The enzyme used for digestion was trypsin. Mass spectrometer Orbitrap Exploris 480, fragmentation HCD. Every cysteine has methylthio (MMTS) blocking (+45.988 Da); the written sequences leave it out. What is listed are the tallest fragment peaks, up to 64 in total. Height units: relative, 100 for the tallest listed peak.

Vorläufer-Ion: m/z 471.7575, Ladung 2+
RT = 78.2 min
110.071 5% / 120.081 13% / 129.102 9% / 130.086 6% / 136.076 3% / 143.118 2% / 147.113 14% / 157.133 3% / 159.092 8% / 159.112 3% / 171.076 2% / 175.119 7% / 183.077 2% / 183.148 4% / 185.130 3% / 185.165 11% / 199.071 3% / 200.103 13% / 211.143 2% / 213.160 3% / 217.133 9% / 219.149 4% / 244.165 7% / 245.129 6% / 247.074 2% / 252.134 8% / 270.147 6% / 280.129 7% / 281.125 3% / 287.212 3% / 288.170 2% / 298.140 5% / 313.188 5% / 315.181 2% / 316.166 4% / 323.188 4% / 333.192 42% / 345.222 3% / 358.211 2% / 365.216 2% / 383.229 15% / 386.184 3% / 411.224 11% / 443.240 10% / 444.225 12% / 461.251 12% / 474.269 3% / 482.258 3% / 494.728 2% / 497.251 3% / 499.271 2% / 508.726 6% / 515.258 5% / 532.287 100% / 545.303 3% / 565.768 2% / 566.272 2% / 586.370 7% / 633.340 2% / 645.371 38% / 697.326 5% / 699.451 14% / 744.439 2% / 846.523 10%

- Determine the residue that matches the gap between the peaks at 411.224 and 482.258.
  The gap equals 71.034 and corresponds to alanine (A), which has a residue mass of 71.037.

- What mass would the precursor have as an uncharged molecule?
  A neutral mass of 941.500 Da follows from (m/z − 1.00728) × 2.

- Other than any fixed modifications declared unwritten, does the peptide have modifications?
  Yes, it has cyclisation to pyroglutamate on the N-terminus.

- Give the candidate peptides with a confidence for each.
  (pyro)-QSVIAQWK
Probability: 0.99

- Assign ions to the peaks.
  {"y1-H2O": 129.10, "y1-NH3": 130.09, "y1": 147.11, "internal IA-CO": 157.13, "immonium W": 159.09, "a2": 171.08, "internal IA": 185.13, "internal VI-CO": 185.17, "b2": 199.07, "internal AQ": 200.10, "internal VI": 213.16, "a3": 270.15, "b3-H2O": 280.13, "b3": 298.14, "internal IAQ": 313.19, "y2-H2O": 315.18, "y2-NH3": 316.17, "y5++": 323.19, "y2": 333.19, "a4": 383.23, "internal AQW": 386.18, "b4": 411.22, "y3-H2O": 443.24, "y3-NH3": 444.23, "y3": 461.25, "b5": 482.26, "y4-NH3": 515.26, "y4": 532.29, "y5": 645.37, "y6": 744.44}